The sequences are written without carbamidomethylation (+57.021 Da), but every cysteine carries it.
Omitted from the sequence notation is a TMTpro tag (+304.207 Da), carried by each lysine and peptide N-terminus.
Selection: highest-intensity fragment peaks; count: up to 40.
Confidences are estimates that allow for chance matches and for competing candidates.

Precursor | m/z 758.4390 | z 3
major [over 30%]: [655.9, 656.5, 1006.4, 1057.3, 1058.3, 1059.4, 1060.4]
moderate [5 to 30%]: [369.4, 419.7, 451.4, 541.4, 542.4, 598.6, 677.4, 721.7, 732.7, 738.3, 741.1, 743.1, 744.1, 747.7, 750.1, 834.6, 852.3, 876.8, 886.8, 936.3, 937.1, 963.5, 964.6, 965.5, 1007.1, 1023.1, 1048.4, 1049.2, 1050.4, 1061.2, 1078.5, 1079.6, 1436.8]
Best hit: KTPFIDMFNSVPLR [very high, 99%]
Mods: only the fixed ones | Calculated mass: 2272.2899 Da | Error: +2.3 ppm | Share of listed intensity explained: 21% | Bond coverage: 7 of 13 | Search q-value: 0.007 | Source protein: Non-lysosomal glucosylceramidase (Gba2, Q5M868) | Location: 125-138 | Organism: Rattus norvegicus | Measured neutral mass: 2272.295 Da | Order taken from the database: P3-I5, F8-N9, S10-L13
Fragment matches: {"369.4": "b1^2+", "419.7": "b2^2+", "598.6": "b5^2+", "655.9": "b6^2+", "721.7": "b7^2+", "852.3": "b9^2+", "936.3": "b11-H2O^2+", "963.5": "y8", "1050.4": "b13^2+", "1078.5": "y9", "1079.6": "y9 iso1"}

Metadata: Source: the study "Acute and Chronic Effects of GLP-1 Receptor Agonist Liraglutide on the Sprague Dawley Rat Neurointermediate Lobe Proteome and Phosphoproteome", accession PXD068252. Organism of origin: Rattus norvegicus. The sample: material: neurointermediate lobe of pituitary; strain: Sprague Dawley; fraction: 12. Digestion enzyme: trypsin. Instrument = Orbitrap Fusion Lumos; fragmentation = CID. Fragments were measured at unit resolution, so match them within 0.5 m/z.